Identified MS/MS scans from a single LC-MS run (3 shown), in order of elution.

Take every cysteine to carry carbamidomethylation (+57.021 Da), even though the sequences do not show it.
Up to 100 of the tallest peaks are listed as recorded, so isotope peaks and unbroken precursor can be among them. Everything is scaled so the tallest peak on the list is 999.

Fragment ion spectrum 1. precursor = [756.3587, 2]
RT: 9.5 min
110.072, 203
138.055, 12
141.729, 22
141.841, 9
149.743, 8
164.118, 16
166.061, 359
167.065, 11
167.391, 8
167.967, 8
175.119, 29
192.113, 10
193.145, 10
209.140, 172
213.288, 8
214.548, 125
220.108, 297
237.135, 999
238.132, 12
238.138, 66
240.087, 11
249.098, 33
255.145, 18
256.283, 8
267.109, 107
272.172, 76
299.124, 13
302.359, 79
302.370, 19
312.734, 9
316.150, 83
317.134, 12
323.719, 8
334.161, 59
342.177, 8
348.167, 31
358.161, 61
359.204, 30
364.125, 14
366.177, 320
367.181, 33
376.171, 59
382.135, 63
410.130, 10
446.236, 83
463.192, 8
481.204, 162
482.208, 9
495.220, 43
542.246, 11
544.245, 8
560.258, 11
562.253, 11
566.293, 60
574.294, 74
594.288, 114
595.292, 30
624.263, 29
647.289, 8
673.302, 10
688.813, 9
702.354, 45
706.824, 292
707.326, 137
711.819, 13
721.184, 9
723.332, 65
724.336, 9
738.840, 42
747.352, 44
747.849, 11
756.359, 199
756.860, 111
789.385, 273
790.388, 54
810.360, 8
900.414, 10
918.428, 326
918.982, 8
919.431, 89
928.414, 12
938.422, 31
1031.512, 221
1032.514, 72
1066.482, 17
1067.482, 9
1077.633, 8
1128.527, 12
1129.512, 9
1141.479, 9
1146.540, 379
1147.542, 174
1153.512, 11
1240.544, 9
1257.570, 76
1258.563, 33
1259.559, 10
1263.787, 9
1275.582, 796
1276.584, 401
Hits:
1. VHEDIESQQSSPR: 0.99
Molecular formula: C61H98N20O25
Fragment matches:
110.07	immonium H
175.12	y1
209.14	a2
237.14	b2
238.14	b2 13C
249.10	internal HE-H2O
255.15	y2-NH3
267.11	internal HE
272.17	y2
342.18	y3-NH3
348.17	b3-H2O
358.16	internal EDI
359.20	y3
364.13	internal HED-H2O
366.18	b3
367.18	b3 13C
382.14	internal HED
446.24	y4
463.19	b4-H2O
481.20	b4
482.21	b4 13C
495.22	internal HEDI
566.29	a5
574.29	y5
594.29	b5
595.29	b5 13C
702.35	y6
706.82	y12²⁺
707.33	y12²⁺ 13C
723.33	b6
724.34	b6 13C
747.35	precursor-H2O²⁺
747.85	precursor-H2O²⁺ 13C
756.36	precursor²⁺
756.86	precursor²⁺ 13C
789.39	y7
790.39	y7 13C
810.36	b7
900.41	y8-H2O
918.43	y8
919.43	y8 13C
938.42	b8
1031.51	y9
1032.51	y9 13C
1066.48	b9
1067.48	b9 13C
1128.53	y10-H2O
1129.51	y10-NH3
1146.54	y10
1147.54	y10 13C
1153.51	b10
1240.54	b11
1257.57	y11-H2O
1258.56	y11-H2O 13C
1259.56	y11-H2O 13C2
1275.58	y11
1276.58	y11 13C

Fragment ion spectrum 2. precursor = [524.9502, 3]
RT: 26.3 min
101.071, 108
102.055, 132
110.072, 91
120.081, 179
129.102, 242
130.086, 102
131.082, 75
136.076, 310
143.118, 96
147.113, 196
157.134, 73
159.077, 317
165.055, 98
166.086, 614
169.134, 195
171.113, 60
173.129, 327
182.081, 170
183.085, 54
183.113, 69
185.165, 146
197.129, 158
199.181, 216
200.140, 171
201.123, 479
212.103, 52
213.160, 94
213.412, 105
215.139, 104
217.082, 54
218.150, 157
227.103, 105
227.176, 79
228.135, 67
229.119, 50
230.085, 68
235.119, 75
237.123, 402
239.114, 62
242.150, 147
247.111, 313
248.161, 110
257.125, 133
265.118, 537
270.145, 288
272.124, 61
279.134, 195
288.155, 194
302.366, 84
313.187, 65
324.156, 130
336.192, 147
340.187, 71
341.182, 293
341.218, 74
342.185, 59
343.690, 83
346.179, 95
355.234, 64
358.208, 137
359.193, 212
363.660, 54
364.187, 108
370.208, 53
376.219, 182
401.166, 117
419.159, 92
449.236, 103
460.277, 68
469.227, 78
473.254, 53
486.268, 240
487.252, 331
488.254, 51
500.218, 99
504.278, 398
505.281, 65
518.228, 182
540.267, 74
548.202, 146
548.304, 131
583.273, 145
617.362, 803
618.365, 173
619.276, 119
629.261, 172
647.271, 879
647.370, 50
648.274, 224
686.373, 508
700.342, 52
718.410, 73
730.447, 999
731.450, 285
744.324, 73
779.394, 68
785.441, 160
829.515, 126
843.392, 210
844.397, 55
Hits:
1. VM[+15.9949]VGDEPVIIQQTK: 0.99
Molecular formula: C68H117N17O23S
Fragment matches:
101.07	immonium Q
102.06	immonium E
129.10	y1-H2O
130.09	y1-NH3
147.11	y1
183.11	b2-CH4SO
247.11	b2
248.16	y2
272.12	internal VGD
346.18	b3
355.23	internal IIQ
358.21	y3-H2O
359.19	y3-NH3
370.21	internal IQQ
376.22	y3
401.17	internal VGDE
419.16	internal M[+15.9949]VGD
486.27	y4-H2O
487.25	y4-NH3
488.25	y4-NH3 13C
500.22	b5-H2O
504.28	y4
505.28	y4 13C
518.23	b5
583.27	b6-CH4SO
617.36	y5
618.37	y5 13C
619.28	a6
629.26	b6-H2O
647.27	b6
648.27	b6 13C
730.45	y6
731.45	y6 13C
744.32	b7
779.39	b8-CH4SO
829.52	y7
843.39	b8
844.40	b8 13C

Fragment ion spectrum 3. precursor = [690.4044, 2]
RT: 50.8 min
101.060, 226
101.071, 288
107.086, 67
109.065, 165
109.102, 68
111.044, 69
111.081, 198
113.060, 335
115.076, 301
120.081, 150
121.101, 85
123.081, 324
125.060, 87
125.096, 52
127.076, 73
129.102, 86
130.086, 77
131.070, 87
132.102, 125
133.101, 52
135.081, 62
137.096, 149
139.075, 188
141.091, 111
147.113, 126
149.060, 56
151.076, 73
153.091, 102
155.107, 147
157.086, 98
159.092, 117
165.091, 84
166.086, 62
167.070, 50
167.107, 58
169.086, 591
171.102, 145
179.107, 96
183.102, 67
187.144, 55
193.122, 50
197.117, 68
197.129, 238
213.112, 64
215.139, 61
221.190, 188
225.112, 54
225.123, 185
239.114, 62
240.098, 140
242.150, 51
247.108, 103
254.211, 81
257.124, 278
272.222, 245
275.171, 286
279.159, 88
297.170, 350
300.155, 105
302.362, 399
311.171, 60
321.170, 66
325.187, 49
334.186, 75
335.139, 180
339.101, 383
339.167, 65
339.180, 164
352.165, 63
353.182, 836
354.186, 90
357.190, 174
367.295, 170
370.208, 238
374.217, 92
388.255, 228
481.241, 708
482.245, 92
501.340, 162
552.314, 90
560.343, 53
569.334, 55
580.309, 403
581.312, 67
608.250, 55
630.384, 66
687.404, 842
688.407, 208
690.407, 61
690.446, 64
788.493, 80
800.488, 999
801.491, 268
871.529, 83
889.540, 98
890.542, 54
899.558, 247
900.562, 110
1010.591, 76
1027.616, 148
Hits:
1. [-17.0265]-QIQQVIGEILGAK: 0.90
Molecular formula: C62H106N16O19
Fragment matches:
101.07	immonium Q
129.10	y1-H2O
130.09	y1-NH3
147.11	y1
197.13	a2
225.12	b2
242.15	internal LGA
275.17	y3
300.16	internal IGE
325.19	a3
353.18	b3
354.19	b3 13C
370.21	internal IQQ
388.26	y4
481.24	b4
482.25	b4 13C
501.34	y5
552.31	a5
569.33	y11-H2O²⁺
580.31	b5
581.31	b5 13C
630.38	y6
687.40	y7
688.41	y7 13C
800.49	y8
801.49	y8 13C
899.56	y9
900.56	y9 13C
1010.59	y10-NH3
1027.62	y10

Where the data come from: Species: Legionella pneumophila. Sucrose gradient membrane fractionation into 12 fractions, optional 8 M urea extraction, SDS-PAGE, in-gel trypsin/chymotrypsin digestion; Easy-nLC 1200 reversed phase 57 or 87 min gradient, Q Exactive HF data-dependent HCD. The peptides result from digestion with trypsin. The data were collected using HCD fragmentation.